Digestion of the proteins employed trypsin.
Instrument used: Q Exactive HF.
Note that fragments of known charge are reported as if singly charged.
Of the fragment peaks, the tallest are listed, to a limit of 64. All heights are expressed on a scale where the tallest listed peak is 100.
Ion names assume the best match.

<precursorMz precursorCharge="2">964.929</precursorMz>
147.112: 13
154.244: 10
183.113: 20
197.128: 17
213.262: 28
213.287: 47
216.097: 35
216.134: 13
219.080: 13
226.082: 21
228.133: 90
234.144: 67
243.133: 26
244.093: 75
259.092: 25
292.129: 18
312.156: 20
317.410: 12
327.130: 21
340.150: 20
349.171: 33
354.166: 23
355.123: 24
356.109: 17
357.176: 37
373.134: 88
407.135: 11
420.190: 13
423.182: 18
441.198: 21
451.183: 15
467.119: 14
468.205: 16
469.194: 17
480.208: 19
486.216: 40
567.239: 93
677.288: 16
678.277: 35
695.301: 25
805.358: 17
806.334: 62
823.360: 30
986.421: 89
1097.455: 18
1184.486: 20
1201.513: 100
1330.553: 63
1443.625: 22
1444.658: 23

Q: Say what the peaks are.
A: 1201.513 is y(10); 567.239 is y(5); 228.133 is b(2); 986.421 is y(8); 373.134 is int. NEE; 244.093 is int. NE; 234.144 is y(2); 1330.553 is y(11); 806.334 is y(7)-NH3; 486.216 is b(4); 357.176 is b(3); 678.277 is y(6)-NH3; 216.097 is int. SQ; 349.171 is y(3); 823.360 is y(7); 243.133 is int. EL; 259.092 is int. EE; 695.301 is y(6); 355.123 is int. NEE-H2O; 1443.625 is y(12); 226.082 is int. NE-H2O; 1184.486 is y(10)-NH3; 340.150 is b(3)-NH3; 480.208 is y(4); 1097.455 is y(9)-NH3; 292.129 is int. QY; 469.194 is b(4)-NH3; 677.288 is y(6)-H2O; 468.205 is b(4)-H2O; 219.080 is int. SM; 147.112 is y(1); 216.134 is y(2)-H2O

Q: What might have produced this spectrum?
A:
1. INEELESQYQQSMDSK	99%